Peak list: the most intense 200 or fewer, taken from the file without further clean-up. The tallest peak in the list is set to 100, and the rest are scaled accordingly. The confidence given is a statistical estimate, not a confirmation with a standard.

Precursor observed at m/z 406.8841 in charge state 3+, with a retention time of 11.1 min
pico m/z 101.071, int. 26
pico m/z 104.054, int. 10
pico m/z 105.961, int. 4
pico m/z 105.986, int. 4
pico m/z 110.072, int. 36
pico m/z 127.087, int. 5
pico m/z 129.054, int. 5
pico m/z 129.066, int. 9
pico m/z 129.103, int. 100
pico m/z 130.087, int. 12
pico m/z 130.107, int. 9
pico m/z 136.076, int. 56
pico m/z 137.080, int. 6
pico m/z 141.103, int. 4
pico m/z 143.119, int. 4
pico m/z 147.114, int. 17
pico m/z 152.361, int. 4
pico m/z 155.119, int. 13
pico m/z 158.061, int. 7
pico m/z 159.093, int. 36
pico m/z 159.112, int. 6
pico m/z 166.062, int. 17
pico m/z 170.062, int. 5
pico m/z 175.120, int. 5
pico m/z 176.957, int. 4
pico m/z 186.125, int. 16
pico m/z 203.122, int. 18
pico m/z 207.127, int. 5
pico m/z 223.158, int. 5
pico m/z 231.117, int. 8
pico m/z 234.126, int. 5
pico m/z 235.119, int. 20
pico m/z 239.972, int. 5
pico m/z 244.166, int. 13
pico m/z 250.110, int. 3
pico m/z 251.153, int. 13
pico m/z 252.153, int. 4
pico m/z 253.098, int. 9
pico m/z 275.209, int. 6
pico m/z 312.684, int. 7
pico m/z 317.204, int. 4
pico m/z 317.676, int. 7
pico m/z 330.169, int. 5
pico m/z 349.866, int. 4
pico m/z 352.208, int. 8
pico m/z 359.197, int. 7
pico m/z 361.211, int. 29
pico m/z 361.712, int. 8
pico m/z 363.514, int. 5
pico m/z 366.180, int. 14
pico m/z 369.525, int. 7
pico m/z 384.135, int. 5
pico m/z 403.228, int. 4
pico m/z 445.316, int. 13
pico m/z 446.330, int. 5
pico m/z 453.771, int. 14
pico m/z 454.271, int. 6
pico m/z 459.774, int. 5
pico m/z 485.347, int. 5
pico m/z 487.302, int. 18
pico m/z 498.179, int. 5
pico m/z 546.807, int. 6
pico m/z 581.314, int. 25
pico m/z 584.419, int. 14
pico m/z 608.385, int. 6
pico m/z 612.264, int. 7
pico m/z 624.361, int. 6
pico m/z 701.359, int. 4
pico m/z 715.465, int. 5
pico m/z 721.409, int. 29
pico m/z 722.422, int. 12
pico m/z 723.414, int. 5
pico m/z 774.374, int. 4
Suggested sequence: IHDMNYGLKK (0.99)
Mods: none
Molecular formula: C54H87N15O15S
Precursor error: +6.4 ppm
Intensity explained: 39%
Bonds covered: 7 of 9
Neutral mass: 1217.630 Da
Fragment assignments: 129.103 y1-H2O, 136.076 imm Y, 110.072 imm H, 147.114 y1, 366.180 b3, 251.153 b2, 445.316 y4, 130.087 y1-NH3, 722.422 y6, 104.054 imm M, 130.107 y1-H2O 13C, 275.209 y2, 137.080 imm Y 13C, 608.385 y5, 223.158 y4^2, 498.179 HDMN internal, 384.135 HDM internal, 252.153 b2 13C

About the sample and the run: The sample was prepared from Saccharomyces cerevisiae. Recorded for this sample: material: mitochondria; genotype: fmp40 deletion; method: Orbitrap Exploris 480, DDA positive mode. The proteins underwent trypsin digestion. Note that fragmentation was by HCD.